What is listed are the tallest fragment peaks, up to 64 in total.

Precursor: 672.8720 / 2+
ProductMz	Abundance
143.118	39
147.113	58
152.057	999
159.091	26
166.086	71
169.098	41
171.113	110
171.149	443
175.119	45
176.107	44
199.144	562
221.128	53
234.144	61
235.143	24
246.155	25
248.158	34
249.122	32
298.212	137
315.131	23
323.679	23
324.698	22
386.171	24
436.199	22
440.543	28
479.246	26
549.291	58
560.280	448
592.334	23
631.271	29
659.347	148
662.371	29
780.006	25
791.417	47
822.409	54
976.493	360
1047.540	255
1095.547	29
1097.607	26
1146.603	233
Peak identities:
147.113 → y(1)+ +K
234.144 → y(2)+ +S
549.291 → y(5)+ +TVD
662.371 → y(6)+ +I
791.417 → y(7)+ +E
976.493 → y(9)+ +GQ
1047.540 → y(10)+ +A
1146.603 → y(11)+ +V
199.144 → b(2)+ +VV
298.212 → b(3)+ +V
171.149 → a(2)+
143.118 → int(VA-CO)
171.113 → int(VA)
315.131 → int(GQE)
Best candidate: VVVAGQEITVDSK
Est. probability: 99%
PTMs: none
Formula: C58H101N15O21
Theoretical neutral mass: 1343.7296 Da
Precursor mass error: -0.1 ppm
Backbone bonds with an ion: 8 of 12
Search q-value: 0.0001
Source protein: BRCT domain-containing protein (CELE_Y37E11B.10, H2KY66)
Species: Caenorhabditis elegans
Neutral mass: 1343.729 Da
Order not shown by the fragments: G5-Q6, T9-D11

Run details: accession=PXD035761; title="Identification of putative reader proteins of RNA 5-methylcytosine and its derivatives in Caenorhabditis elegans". The sample originates from Caenorhabditis elegans. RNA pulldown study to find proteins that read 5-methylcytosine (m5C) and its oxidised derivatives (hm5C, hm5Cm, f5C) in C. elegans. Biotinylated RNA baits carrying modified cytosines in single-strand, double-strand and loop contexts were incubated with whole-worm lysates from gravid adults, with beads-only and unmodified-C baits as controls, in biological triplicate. Protease for the digest: trypsin. Instrument for these spectra: Q Exactive. Charge deconvolution was applied to those fragments whose charge was readable.